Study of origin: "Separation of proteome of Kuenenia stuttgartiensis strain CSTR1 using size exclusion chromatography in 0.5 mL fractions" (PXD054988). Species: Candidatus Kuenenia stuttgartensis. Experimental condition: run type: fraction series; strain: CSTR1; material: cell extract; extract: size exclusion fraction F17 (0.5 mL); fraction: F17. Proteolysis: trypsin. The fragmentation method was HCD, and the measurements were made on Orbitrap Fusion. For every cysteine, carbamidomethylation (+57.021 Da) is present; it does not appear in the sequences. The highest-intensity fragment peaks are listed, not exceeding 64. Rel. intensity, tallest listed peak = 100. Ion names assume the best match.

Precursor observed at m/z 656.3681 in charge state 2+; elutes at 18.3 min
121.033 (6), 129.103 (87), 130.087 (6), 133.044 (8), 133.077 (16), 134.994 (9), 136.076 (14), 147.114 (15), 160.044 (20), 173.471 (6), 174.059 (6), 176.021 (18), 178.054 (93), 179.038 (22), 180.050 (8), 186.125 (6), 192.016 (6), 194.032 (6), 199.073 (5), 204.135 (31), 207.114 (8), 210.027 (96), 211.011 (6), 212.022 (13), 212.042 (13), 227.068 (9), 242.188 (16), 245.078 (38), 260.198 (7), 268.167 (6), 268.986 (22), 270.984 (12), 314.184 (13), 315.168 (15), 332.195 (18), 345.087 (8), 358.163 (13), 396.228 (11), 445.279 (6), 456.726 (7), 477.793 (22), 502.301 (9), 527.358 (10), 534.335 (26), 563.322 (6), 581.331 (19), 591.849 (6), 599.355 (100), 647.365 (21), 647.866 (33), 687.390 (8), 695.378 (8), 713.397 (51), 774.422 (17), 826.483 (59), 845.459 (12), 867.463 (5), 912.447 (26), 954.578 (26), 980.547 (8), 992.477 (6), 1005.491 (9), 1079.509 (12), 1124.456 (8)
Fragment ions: y6 599.355; y1-H2O 129.103; y8 826.483; y7 713.397; b2 245.078; precursor-H2O++ 13C 647.866; y2 204.135; y10++ 534.335; y9 954.578; y9++ 477.793; precursor-H2O++ 647.365; b5-H2O 581.331; y3 332.195; internal IK 242.188; y1 147.114; y3-NH3 315.168; y3-H2O 314.184; b3 358.163; internal PGLQ 396.228; b2-H2O 227.068; y5 502.301; b6-H2O 695.378; b9 980.547; y1-NH3 130.087; y2-H2O 186.125; y4 445.279; internal PGL 268.167; y11++ 591.849; b8 867.463
What it could be:
  EDIKLNPGLQGK [0.99]
Modifications: none
Chemical formula: C57H98N16O19
Monoisotopic mass: 1310.7194 Da
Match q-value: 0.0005
Looks chimeric with: AAQCGCGGAECASCGPILK/3 at m/z 656.28, with y2 260.198; y5 527.358; y6 687.390; y7 774.422; y8 845.459; y9 1005.491